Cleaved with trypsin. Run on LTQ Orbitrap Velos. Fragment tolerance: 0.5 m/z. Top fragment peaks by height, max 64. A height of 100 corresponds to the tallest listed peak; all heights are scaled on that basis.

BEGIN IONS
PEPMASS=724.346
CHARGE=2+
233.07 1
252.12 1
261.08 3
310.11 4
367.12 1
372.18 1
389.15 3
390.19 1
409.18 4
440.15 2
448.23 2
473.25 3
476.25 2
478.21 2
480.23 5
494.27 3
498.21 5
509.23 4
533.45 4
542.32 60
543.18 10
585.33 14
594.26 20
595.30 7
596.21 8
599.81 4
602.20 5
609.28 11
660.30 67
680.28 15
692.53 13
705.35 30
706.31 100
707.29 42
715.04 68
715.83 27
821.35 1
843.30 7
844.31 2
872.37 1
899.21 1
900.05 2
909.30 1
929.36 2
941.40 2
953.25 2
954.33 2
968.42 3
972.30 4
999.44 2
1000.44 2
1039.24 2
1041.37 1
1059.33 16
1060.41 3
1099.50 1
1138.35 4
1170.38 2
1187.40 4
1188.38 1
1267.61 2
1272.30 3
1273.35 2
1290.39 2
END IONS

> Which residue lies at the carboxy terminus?
Arginine, R.

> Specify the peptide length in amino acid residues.
Its length is 12 residues.

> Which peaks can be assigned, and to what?
310.11 y2, 409.18 y3, 480.23 y4, 609.28 y5, 843.30 y7, 972.30 y8, 1059.33 y9, 1187.40 y10, 594.26 y10^2, 261.08 b2, 389.15 b3, 476.25 b4, 968.42 b8, 1039.24 b9, 1138.35 b10, 585.33 y10-H2O^2, 233.07 a2, 448.23 a4, 715.04 precursor-H2O^2, 844.31 y7 M+1, 1060.41 y9 M+1, 1188.38 y10 M+1

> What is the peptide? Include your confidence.
FIQSEM[+15.9949]SEAVER[+6.0201]
Match probability: 99%
Also possible: none close

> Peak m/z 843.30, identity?
m/z 843.30 represents y7, namely the last 7 residues (MSEAVER), charge 1+.

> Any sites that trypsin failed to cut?
Zero missed sites.